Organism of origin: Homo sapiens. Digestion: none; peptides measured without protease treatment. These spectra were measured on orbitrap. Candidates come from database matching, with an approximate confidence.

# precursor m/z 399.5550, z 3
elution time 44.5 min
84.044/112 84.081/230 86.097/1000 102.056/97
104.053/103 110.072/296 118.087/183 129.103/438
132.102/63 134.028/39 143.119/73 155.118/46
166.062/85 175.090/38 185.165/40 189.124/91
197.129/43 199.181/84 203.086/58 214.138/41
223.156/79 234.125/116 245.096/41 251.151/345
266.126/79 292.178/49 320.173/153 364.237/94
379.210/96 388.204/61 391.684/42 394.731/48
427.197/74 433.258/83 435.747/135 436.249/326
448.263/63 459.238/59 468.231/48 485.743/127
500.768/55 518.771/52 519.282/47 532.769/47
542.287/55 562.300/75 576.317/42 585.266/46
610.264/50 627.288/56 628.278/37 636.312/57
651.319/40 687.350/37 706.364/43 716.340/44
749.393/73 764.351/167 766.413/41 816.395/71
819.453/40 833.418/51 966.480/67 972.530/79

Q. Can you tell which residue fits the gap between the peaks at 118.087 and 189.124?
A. Observed 71.037, residue mass 71.037, matched to alanine (A).

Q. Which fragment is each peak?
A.
118.087 y1 +V
189.124 y2 +A
448.263 y4 +KM
576.317 y6 +GA
833.418 y8 +QE
485.743 y9++ +H
542.287 y10++ +L
364.237 b3 +LLH
749.393 b7
687.350 y7-H2O
816.395 y8-NH3
199.181 a2
379.210 internal-LHQ
388.204 internal-GAKM
84.044 Imm-E-H2O
84.081 Imm-K-NH3
86.097 Imm-L/I
102.056 Imm-E
104.053 Imm-M
110.072 Imm-H

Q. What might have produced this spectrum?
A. LLHQEGAKMAV - 99%